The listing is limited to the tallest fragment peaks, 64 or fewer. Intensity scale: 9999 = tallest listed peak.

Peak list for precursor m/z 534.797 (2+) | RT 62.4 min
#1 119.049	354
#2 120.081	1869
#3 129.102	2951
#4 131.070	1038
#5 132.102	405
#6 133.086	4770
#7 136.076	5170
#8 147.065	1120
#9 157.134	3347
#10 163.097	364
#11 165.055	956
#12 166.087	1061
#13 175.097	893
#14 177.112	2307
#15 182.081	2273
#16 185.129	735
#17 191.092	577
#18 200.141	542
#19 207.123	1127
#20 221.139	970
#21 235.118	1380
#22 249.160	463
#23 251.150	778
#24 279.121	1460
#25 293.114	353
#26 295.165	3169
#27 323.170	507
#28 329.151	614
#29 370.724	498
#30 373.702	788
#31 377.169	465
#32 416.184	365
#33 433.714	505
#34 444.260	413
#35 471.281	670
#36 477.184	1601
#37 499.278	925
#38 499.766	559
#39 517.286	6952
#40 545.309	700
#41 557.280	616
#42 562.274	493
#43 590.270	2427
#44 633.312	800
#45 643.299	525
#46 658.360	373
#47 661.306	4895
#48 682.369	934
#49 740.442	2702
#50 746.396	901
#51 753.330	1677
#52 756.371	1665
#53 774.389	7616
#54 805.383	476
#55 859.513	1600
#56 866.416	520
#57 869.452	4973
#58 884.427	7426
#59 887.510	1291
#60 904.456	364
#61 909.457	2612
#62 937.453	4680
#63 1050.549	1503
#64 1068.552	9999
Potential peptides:
#1 AKIRVGDFY | 99%
Monoisotopic mass: 1067.5764 Da
Matched intensity: 21%
Taxon: Homo sapiens
Observed mass: 1067.579 Da
Fragment ions: 120.08 -> immonium F, 136.08 -> immonium Y, 182.08 -> y1, 200.14 -> b2, 329.15 -> y2, 370.72 -> b7++, 444.26 -> b8++, 499.28 -> y8++, 740.44 -> b7, 756.37 -> y6, 859.51 -> a8, 869.45 -> y7, 887.51 -> b8
Further peaks fit a co-eluting peptide: ALSDHHIYL (2+, m/z 534.78): 132.10 -> y1, 185.13 -> b2, 295.17 -> y2, 545.31 -> y4, 661.31 -> b6, 682.37 -> y5, 774.39 -> b7, 884.43 -> y7, 937.45 -> b8

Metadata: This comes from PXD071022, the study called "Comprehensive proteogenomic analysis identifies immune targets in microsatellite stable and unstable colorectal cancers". The sample analysed here came from Homo sapiens. Sample conditions: material: primary tumor tissue (colon); clinical group: colorectal adenocarcinoma; extract: HLA class I peptides (W6/32 immunoprecipitation). No enzymatic digestion preceded the measurement of these peptides. Tandem mass spectra were obtained on Orbitrap Ascend.